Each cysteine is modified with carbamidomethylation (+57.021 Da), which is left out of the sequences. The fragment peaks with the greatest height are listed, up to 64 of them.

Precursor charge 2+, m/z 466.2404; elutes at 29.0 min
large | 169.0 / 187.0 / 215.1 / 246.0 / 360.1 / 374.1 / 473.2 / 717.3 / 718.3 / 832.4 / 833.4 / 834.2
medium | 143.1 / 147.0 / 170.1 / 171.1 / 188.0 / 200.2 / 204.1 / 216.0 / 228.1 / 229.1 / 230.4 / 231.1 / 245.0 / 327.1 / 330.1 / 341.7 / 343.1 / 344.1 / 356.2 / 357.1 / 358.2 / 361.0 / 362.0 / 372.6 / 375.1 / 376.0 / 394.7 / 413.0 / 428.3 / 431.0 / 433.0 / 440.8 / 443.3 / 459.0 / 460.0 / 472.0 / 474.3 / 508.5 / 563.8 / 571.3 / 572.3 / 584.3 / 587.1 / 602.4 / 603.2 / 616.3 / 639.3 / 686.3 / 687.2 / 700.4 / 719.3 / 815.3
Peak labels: 147.0 y1 +K, 246.0 y2 +V, 374.1 y3 +Q, 473.2 y4 +V, 602.4 y5 +E, 717.3 y6 +D, 832.4 y7 +D, 215.1 b2 +VD, 330.1 b3 +D, 459.0 b4 +E, 686.3 b6 +VQ, 228.1 y2-18, 356.2 y3-18, 357.1 y3-17, 700.4 y6-17, 815.3 y7-17, 187.0 a2, 358.2 y3-17 13C, 375.1 y3 13C, 460.0 b4 13C
Possible identities:
1. VDDEVQVK (prob. 0.99)
Modifications: none
Elemental formula: C39H66N10O16
Monoisotopic mass: 930.4658 Da
Explained intensity: 47%
Backbone bonds with an ion: 7 of 7
Precursor neutral mass: 930.466 Da

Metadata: Sample: Filifactor alocis. Experimental condition: material: cells; medium: fastidious anaerobe agar; time: 3 days; extract: tryptic digest (PreOmics iST). The digestion used trypsin. Acquisition: HCD on Orbitrap Fusion. Low-resolution MS/MS; allow 0.5 m/z on fragment masses.